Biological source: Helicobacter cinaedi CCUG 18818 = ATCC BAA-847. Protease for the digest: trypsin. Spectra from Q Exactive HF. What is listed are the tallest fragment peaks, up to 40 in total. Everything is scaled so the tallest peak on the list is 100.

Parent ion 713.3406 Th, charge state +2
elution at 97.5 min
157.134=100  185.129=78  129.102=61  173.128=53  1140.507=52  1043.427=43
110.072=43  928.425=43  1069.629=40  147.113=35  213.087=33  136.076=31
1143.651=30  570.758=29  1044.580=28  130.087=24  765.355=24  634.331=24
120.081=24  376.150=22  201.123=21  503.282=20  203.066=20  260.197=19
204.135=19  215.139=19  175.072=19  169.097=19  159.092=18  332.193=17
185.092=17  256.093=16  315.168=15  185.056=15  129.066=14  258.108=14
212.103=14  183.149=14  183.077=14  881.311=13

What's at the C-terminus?
K, that is, lysine.

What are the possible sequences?
AITPDYMMNELK
ID confidence: 0.99

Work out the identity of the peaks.
a2 at 157.134 | b2 at 185.129 | y1-18 at 129.102 | y9 at 1140.507 | y7 at 928.425 | y1 at 147.113 | internal PD at 213.087 | imm(Y) at 136.076 | y9^2+ at 570.758 | y1-17 at 130.087 | internal PDY at 376.150 | y4 at 503.282 | y2 at 260.197 | internal IT at 215.139 | internal PD-28 at 185.092

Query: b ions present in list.
b2.

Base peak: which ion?
m/z 157.134 represents a2, namely the first 2 residues (AI), charge 1+, minus CO.